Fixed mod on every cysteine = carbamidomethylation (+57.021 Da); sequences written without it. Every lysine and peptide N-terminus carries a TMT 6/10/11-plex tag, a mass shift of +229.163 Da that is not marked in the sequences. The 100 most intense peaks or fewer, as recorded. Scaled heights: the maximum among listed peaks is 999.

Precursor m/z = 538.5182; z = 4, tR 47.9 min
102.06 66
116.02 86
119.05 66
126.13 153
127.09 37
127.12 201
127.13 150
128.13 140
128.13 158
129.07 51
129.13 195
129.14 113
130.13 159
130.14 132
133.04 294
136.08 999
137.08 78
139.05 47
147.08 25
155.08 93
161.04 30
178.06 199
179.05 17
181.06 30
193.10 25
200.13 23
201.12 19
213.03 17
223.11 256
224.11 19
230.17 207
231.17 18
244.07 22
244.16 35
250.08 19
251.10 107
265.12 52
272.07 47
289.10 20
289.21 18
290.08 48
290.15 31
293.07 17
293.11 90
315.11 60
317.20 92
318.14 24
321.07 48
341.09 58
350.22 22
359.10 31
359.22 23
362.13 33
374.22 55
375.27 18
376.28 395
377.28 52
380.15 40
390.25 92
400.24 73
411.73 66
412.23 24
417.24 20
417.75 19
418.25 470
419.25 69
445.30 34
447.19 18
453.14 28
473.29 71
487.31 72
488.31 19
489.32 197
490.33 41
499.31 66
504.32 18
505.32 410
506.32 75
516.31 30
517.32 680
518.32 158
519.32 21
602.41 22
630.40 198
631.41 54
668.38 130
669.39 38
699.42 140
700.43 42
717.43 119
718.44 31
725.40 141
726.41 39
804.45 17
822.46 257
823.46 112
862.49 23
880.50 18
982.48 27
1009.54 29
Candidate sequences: {"STVISYECCPGYEK": "near certain, 99%"}
Mods: only the fixed ones
Molecular formula: C88[13C]8H149N19[15N]2O30S2
Calculated mass: 2150.0430 Da
Explained intensity: 89%
Taxon: Homo sapiens
Neutral mass: 2150.044 Da
Assignments: 376.28 [y1] | 505.32 [y2] | 668.38 [y3] | 725.40 [y4] | 822.46 [y5] | 411.73 [y5++] | 982.48 [y6] | 317.20 [b1] | 418.25 [b2] | 517.32 [b3] | 630.40 [b4] | 717.43 [b5] | 880.50 [b6] | 1009.54 [b7] | 487.31 [y2-H2O] | 244.16 [y2-H2O++] | 804.45 [y5-H2O] | 400.24 [b2-H2O] | 499.31 [b3-H2O] | 699.42 [b5-H2O] | 862.49 [b6-H2O] | 289.21 [a1] | 390.25 [a2] | 489.32 [a3] | 602.41 [a4] | 127.09 [PG-CO internal] | 155.08 [PG internal] | 201.12 [TV internal] | 223.11 [SY-CO internal] | 251.10 [SY internal] | 265.12 [YE-CO internal] | 272.07 [EC-H2O internal] | 290.08 [EC internal] | 293.07 [CC-CO internal] | 293.11 [YE internal] | 315.11 [CPG internal] | 318.14 [PGY internal] | 321.07 [CC internal] | 362.13 [SYE-H2O internal] | 380.15 [SYE internal] | 447.19 [PGYE internal] | 453.14 [YEC internal] | 102.06 [imm E] | 133.04 [imm C(cam)] | 136.08 [imm Y] | 230.17 [cleaved tag] | 126.13 [reporter ion] | 127.12 [reporter ion] | 127.13 [reporter ion] | 128.13 [reporter ion] | 128.13 [reporter ion] | 129.13 [reporter ion] | 129.14 [reporter ion] | 130.13 [reporter ion] | 130.14 [reporter ion] | 137.08 [imm Y isotope] | 224.11 [SY-CO internal isotope] | 231.17 [cleaved tag isotope] | 377.28 [y1 isotope] | 412.23 [y5++ isotope] | 419.25 [b2 isotope] | 488.31 [y2-H2O isotope] | 490.33 [a3 isotope] | 506.32 [y2 isotope] | 518.32 [b3 isotope] | 519.32 [b3 2nd isotope] | 631.41 [b4 isotope] | 669.39 [y3 isotope] | 700.43 [b5-H2O isotope] | 718.44 [b5 isotope] | 726.41 [y4 isotope] | 823.46 [y5 isotope]

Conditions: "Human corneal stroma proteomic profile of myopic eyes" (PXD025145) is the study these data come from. The origin of the sample is Homo sapiens. Cross-sectional case-control study comparing the corneal stroma proteome of eyes with low versus high myopia, using lenticules removed during small incision lenticule extraction surgery. Nine eyes per group were pooled into three mixtures per group, labelled with TMT and analysed together in one multiplex split into fractions; key proteins were validated by PRM. The sample: run type: fraction series; material: corneal stroma tissue (surgical lenticule); clinical group: myopia; tmt channels: low myopia (3 pools) and high myopia (3 pools); fraction: fraction 5. Peptides were produced with trypsin as the protease. For these measurements the instrument was Q Exactive and fragmentation was done by HCD.